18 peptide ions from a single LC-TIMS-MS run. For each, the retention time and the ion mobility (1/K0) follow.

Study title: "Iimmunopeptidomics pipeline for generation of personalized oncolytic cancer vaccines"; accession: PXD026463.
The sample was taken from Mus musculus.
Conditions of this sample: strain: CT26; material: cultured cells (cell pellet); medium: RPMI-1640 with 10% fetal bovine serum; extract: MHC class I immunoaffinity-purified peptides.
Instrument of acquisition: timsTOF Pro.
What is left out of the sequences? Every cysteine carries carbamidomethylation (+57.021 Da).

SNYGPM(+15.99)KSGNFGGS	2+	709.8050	11.2	0.990
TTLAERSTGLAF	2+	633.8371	19.7	0.947
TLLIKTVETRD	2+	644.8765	15.0	0.986
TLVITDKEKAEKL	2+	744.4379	13.1	1.068
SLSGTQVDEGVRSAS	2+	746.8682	13.3	1.024
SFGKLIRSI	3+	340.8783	19.7	0.731
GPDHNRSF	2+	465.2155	9.3	0.817
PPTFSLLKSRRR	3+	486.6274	14.6	0.839
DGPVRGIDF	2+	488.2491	20.5	0.828
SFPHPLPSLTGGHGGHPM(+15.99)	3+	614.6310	15.4	0.970
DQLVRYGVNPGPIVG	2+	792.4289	22.2	1.070
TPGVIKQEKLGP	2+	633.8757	13.1	0.997
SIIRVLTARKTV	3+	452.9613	16.2	0.783
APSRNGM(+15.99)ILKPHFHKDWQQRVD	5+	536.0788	12.1	0.842
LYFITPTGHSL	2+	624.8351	23.5	0.969
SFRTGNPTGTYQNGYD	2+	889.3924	14.3	1.099
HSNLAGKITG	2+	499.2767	8.8	0.853
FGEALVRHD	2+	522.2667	16.0	0.895